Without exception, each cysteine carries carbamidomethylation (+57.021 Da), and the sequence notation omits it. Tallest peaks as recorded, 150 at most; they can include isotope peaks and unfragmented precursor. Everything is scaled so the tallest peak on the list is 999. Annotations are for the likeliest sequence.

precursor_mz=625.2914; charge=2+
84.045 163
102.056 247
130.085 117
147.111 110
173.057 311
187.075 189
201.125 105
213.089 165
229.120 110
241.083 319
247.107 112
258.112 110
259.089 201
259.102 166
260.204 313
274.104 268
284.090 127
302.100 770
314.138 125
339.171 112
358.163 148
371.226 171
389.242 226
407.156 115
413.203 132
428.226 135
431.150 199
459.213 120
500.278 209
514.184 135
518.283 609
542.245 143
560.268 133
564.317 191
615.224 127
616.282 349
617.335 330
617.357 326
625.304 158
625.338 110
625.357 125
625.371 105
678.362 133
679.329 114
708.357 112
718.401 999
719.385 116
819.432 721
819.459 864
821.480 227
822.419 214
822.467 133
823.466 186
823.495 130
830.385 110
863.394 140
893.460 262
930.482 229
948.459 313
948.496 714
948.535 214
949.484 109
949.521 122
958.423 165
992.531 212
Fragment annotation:
y(1) +K 147.111
y(3) +EI 389.242
y(4) +E 518.283
y(5) +V 617.357
y(6) +T 718.401
y(7) +T 819.459
y(8) +E 948.496
b(2) +DG 173.057
b(3) +E 302.100
b(4) +E 431.150
y(1)-NH3 130.085
y(3)-H2O 371.226
y(4)-H2O 500.278
y(8)-H2O 930.482
b(3)-H2O 284.090
b(5)-H2O 514.184
b(6)-H2O 615.224
a(3) 274.104
prec-H2O^2 616.282
internal TV 201.125
internal VE 229.120
internal VEE 358.163
internal TVEE 459.213
E-H2O immonium 84.045
E immonium 102.056
Putative IDs:
1) DGEETTVEEIK - 0.99
Modified residues: none
Theoretical neutral mass: 1248.5721 Da
Mass error: -3.1 ppm
Backbone bonds with an ion: 8 of 10
Neutral mass: 1248.568 Da

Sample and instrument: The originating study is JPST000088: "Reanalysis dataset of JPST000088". The material is from Homo sapiens. The protease used was trypsin. Spectrometer: TripleTOF 5600.